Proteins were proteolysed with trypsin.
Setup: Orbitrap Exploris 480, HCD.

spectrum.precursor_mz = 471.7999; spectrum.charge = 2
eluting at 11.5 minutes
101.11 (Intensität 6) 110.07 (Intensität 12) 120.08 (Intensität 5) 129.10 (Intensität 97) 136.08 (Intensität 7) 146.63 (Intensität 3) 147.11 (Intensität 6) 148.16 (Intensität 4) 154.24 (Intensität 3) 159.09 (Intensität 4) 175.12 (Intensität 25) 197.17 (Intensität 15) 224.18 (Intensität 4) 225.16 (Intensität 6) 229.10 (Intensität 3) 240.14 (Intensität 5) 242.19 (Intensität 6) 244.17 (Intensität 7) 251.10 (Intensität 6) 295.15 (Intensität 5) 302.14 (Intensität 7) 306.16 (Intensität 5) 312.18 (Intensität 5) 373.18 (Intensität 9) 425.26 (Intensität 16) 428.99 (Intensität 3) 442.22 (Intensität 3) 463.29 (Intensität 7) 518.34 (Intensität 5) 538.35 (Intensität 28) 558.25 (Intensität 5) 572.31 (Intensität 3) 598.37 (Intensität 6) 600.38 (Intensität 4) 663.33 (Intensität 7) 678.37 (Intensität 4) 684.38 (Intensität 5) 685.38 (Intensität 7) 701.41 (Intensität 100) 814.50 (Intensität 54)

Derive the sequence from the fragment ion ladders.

The uncharged mass of the precursor at m/z 471.7999 (2+) is 941.585 Da.

Reading the y ions from the C-terminus, with water plus a proton (19.018) as the start:
y1 175.12: +156.10 = R
y2 312.18: +137.06 = H
y3 425.26: +113.08 = L/I
y4 538.35: +113.09 = L/I
y5 701.41: +163.06 = Y
y6 814.50: +113.09 = L/I
Remaining mass between the last y ion and MH+: 128.09 = K

b series (read from the N-terminus; start 1.007, a proton):
b2 242.19: +241.18 = a gap that fits K + L/I (order open)
b4 518.34: +276.15 = a gap that fits L/I + Y (order open)
Last b ion to whole peptide (MH+, less water): 406.24 = residues not identified by this step

The spectrum is assigned to KLYLIHR, calculated mass 941.581 Da. The ladders do not distinguish L from I.

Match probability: 0.99
Assignments: [(101.11, "a1+"), (110.07, "immonium H"), (136.08, "immonium Y"), (175.12, "y1+"), (224.18, "b2-H2O+"), (225.16, "b2-NH3+"), (242.19, "b2+"), (295.15, "y2-NH3+"), (312.18, "y2+"), (425.26, "y3+"), (463.29, "prec-NH3++"), (518.34, "b4+"), (538.35, "y4+"), (684.38, "y5-NH3+"), (701.41, "y5+"), (814.50, "y6+")]